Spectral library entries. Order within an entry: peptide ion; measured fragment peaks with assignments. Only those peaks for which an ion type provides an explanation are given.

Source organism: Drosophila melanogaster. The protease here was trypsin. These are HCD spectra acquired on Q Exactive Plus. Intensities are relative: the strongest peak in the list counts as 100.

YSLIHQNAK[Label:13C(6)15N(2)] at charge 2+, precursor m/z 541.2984
86.097 <85> <immonium L/I>
110.072 <11> <immonium H>
136.076 <93> <immonium Y>
137.117 <24> <y1-H2O>
155.127 <30> <y1>
173.129 <7> <int SL-CO>
201.124 <7> <int SL>
223.108 <40> <a2>
226.164 <10> <y2>
233.093 <14> <b2-H2O>
251.103 <48> <b2>
266.125 <8> <int HQ>
303.166 <23> <y5 2+>
340.207 <15> <y3>
346.176 <60> <b3-H2O>
359.708 <19> <y6 2+>
364.187 <17> <b3>
416.250 <47> <y7 2+>
450.254 <6> <y4-H2O>
450.761 <6> <y8-H2O 2+>
451.206 <6> <int HQNA>
451.240 <11> <y4-NH3>
459.265 <5> <b4-H2O>
459.767 <70> <y8 2+>
468.266 <26> <y4>
532.293 <22> <precursor-H2O 2+>
605.325 <100> <y5>
614.330 <9> <b5>
718.409 <54> <y6>
831.493 <37> <y7>
918.524 <25> <y8>
927.470 <9> <b8>
Match confidence: very strong, 99%

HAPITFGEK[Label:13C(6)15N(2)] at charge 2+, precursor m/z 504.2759
70.066 <12> <immonium P>
74.061 <3> <immonium T>
84.045 <5> <immonium E-H2O>
86.097 <42> <immonium L/I>
102.056 <8> <immonium E>
110.072 <39> <immonium H>
120.081 <6> <immonium F>
137.117 <14> <y1-H2O>
155.127 <13> <y1>
181.109 <39> <a2>
209.104 <100> <b2>
341.191 <5> <y3>
488.260 <4> <y4>
495.273 <3> <precursor-H2O 2+>
589.309 <6> <y5>
645.326 <3> <int PITFGE>
799.445 <61> <y7>
870.482 <9> <y8>
Match confidence: very strong, 99%